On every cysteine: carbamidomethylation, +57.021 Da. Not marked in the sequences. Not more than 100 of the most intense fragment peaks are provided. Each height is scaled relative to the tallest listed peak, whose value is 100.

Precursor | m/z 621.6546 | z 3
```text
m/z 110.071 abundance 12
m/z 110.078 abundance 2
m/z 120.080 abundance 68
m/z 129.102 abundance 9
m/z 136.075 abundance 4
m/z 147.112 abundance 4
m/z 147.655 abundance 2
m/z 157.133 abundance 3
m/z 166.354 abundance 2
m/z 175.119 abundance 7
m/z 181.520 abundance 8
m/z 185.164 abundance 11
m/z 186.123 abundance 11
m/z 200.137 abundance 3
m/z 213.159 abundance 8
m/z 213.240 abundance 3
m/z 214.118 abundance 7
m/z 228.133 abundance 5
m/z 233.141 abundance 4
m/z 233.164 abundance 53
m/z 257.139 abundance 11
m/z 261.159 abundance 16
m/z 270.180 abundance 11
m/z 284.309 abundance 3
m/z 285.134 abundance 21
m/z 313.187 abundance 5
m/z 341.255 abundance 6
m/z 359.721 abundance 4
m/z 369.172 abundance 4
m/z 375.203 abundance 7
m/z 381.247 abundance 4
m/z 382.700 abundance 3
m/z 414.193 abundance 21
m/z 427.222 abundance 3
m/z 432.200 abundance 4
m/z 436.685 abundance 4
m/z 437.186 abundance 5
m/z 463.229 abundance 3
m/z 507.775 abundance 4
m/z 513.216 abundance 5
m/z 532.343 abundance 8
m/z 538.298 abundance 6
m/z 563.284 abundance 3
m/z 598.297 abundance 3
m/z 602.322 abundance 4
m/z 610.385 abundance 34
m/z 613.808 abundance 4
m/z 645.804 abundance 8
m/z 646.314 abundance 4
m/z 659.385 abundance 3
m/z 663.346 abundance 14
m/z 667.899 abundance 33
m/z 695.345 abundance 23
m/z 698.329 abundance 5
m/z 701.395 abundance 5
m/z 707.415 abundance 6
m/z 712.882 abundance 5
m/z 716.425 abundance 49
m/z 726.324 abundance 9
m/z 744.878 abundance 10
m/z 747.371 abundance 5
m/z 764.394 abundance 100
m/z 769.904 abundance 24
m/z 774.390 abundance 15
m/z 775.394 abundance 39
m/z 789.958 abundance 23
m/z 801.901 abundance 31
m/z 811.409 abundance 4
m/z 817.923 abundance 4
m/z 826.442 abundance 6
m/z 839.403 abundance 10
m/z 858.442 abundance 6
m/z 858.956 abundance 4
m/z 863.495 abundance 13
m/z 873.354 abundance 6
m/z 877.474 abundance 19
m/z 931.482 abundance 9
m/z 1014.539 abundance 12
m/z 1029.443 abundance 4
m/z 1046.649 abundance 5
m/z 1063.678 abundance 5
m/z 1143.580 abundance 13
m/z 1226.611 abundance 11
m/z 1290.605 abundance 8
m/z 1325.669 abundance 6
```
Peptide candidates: {"FLNVVM[+15.9949]EHIPETVYR": 0.99}
Chemical formula: C85H131N21O24S
Monoisotopic mass: 1861.9397 Da
Share of listed intensity explained: 53%
Bond coverage: 11 of 14
Species: Toxoplasma gondii
Precursor neutral mass: 1861.942 Da
Order not fixed by the main ion series: P10-E11, T12-Y14
Explained peaks: immonium H 110.071 | immonium F 120.080 | immonium Y 136.075 | y1 175.119 | internal NV-CO 186.123 | internal LN-CO 200.137 | internal NV 214.118 | internal LN 228.133 | a2 233.164 | b2 261.159 | internal NVV 313.187 | b3 375.203 | y6++ 382.700 | y8++ 507.775 | internal VM[+15.9949]EH 513.216 | y4 538.298 | y9-H2O++ 563.284 | y10-CH4SO++ 613.808 | y10++ 645.804 | y11-CH4SO++ 663.346 | y11++ 695.345 | y12-CH4SO++ 712.882 | y12++ 744.878 | y6-NH3 747.371 | y6 764.394 | y13-CH4SO++ 769.904 | y13++ 801.901 | y14-CH4SO++ 826.442 | y14++ 858.442 | y7 877.474 | y8 1014.539 | y9 1143.580 | y10-CH4SO 1226.611 | y10 1290.605 | b11 1325.669

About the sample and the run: Sampled organism(s): Toxoplasma gondii ME49. Recorded for this sample: strain: ME49; extract: in-gel tryptic digest. The protease used was trypsin. The instrument was Orbitrap Eclipse.